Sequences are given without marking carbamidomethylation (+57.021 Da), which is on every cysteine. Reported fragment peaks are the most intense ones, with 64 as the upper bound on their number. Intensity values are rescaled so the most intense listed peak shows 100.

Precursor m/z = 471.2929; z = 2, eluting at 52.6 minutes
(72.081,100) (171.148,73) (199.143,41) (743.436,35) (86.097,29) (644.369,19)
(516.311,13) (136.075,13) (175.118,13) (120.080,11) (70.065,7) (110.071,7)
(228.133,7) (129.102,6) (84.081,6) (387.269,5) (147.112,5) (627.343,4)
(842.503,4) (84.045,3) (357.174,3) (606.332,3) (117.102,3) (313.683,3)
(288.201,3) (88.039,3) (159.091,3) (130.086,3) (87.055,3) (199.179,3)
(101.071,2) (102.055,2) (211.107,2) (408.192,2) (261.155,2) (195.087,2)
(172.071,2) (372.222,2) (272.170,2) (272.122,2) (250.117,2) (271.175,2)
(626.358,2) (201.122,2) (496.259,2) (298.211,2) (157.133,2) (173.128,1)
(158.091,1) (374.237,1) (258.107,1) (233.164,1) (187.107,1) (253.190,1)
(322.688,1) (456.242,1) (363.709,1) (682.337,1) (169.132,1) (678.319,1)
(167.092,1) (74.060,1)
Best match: VVVQEVLR (prob. 99%)
Modifications: none
Elemental formula: C42H76N12O12
Theoretical neutral mass: 940.5706 Da
Error: +0.7 ppm
Share of listed intensity explained: 77%
Bond coverage: 7 of 7
Peak labels: imm(V) (72.081); imm(E-H2O) (84.045); imm(L/I) (86.097); imm(Q) (101.071); imm(E) (102.055); y1-NH3 (158.091); a2 (171.148); y1 (175.118); b2 (199.143); int(VQ) (228.133); int(QE) (258.107); y2-NH3 (271.175); y2 (288.201); b3 (298.211); y5-H2O++ (313.683); y5++ (322.688); int(VQE) (357.174); y6-NH3++ (363.709); y6++ (372.222); y3 (387.269); int(VVQE) (456.242); y4 (516.311); y5-H2O (626.358); y5-NH3 (627.343); y5 (644.369); y6 (743.436); y7 (842.503)

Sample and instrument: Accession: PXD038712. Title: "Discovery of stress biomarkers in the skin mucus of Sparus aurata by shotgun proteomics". Sampled organism(s): Sparus aurata. Conditions of this sample: material: skin mucus; treatment: hypoxia. The digest was prepared with trypsin. For these measurements the instrument was Q Exactive.